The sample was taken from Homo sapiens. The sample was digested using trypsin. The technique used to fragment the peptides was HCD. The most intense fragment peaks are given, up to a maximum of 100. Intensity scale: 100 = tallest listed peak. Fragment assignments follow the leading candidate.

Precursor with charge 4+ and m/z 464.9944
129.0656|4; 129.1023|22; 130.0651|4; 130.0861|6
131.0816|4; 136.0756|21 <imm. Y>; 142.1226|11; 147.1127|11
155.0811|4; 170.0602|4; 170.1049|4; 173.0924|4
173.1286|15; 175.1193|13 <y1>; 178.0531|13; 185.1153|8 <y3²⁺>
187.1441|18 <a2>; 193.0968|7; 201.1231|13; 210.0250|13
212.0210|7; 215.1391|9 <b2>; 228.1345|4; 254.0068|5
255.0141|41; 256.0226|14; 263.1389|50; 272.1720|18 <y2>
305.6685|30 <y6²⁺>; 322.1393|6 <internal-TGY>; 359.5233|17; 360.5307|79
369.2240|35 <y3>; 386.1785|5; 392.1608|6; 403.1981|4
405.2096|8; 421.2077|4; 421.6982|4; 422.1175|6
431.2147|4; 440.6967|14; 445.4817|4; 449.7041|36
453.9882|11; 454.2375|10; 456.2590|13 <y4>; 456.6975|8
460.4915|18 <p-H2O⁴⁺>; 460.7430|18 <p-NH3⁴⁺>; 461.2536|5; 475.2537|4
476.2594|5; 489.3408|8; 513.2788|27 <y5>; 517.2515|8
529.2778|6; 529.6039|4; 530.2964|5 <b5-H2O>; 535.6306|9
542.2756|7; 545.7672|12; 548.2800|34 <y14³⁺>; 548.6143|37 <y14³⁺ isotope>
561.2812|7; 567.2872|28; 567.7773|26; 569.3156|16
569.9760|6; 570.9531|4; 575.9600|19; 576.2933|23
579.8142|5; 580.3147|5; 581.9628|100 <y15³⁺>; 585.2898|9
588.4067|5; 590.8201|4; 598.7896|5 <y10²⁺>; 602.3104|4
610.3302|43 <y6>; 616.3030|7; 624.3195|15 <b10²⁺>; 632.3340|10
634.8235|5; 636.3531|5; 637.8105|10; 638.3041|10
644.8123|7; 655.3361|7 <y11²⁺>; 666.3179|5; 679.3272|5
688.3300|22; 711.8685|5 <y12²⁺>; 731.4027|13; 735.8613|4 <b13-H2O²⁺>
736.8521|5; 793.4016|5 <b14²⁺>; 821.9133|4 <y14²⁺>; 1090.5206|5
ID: ITGYIIKYEKPGSPPR with a calcium ion in place of two protons (+37.947 Da) (unlocalised) (90%)
Taxon: Homo sapiens